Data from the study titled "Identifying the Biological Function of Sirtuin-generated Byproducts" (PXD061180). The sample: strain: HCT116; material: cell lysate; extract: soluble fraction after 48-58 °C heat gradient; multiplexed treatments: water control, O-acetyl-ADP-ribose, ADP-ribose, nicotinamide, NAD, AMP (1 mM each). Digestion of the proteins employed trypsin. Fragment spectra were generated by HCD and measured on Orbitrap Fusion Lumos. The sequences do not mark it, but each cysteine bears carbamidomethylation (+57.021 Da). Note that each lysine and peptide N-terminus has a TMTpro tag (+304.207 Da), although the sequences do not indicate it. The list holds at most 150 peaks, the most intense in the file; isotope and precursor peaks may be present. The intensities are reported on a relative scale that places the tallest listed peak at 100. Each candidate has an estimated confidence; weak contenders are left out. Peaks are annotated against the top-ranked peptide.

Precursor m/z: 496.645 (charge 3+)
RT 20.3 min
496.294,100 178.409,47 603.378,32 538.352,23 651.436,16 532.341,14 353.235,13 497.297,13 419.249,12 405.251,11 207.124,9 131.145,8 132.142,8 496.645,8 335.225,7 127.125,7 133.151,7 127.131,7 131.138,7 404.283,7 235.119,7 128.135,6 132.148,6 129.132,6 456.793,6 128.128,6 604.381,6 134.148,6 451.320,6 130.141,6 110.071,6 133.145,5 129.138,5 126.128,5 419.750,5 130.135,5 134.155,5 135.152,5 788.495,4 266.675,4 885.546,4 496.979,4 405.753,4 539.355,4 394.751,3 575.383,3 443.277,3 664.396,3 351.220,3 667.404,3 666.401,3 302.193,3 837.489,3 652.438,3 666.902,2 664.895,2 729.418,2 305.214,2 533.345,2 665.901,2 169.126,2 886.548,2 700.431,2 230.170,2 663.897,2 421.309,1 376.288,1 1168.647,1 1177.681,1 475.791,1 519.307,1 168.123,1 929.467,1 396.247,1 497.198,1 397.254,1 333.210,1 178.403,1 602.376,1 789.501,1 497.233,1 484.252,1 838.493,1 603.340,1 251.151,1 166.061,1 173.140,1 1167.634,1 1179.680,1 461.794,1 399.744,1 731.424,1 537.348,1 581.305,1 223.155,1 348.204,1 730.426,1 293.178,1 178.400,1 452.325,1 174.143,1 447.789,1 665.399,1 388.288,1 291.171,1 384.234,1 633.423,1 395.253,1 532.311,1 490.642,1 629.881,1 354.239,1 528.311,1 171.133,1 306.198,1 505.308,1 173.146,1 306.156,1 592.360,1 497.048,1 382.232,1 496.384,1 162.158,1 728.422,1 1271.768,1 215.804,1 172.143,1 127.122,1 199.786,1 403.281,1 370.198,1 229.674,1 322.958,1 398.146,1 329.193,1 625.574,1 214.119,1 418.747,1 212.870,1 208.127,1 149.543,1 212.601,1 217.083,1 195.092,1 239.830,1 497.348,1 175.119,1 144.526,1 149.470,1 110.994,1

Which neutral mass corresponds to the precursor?
Mass (neutral) 1486.913 Da, computed as (m/z − 1.00728) × 3.

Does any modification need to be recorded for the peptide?
No, none.

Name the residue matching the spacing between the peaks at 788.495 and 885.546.
Gap 97.051: proline (P), residue mass 97.053.

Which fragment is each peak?
y1+ 451.320
y2+ 538.352
y3+ 651.436
y4+ 788.495
y4++ 394.751
y5+ 885.546
y5++ 443.277
b1+ 404.283
b2+ 532.341
b3+ 603.378
b4+ 700.431
b5+ 837.489
b5++ 419.249
b6++ 475.791
b7++ 519.307
y3-H2O+ 633.423
a1+ 376.288
a3+ 575.383
p-H2O+++ 490.642
p+++ 496.645
internal PH-CO 207.124
internal HL-CO 223.155
internal PH 235.119
internal HL 251.151
internal APH 306.156
internal PHL 348.204
imm H 110.071
intact tag 305.214
reporter ion 126.128
reporter ion 127.122
reporter ion 127.125
reporter ion 127.131
reporter ion 128.128
reporter ion 128.135
reporter ion 129.132
reporter ion 129.138
reporter ion 130.135
reporter ion 130.141
reporter ion 131.138
reporter ion 131.145
reporter ion 132.142
reporter ion 132.148
reporter ion 133.145
reporter ion 133.151
reporter ion 134.148
reporter ion 134.155
reporter ion 135.152
internal PH-CO M+1 208.127
y4++ M+1 395.253
b5++ M+1 419.750
y1+ M+1 452.325
p+++ M+1 496.979
b2+ M+1 533.345
y2+ M+1 539.355
b3+ M+1 604.381
y3+ M+1 652.438
y4+ M+1 789.501
b5+ M+1 838.493
y5+ M+1 886.548

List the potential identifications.
VQAPHLSK - 99%

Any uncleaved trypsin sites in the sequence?
The peptide contains none.

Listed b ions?
b1, b2, b3, b4, b5, b6 and b7.

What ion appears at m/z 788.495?
The peak at m/z 788.495 is assigned to y4+, which represents the last 4 residues (HLSK), charge 1+.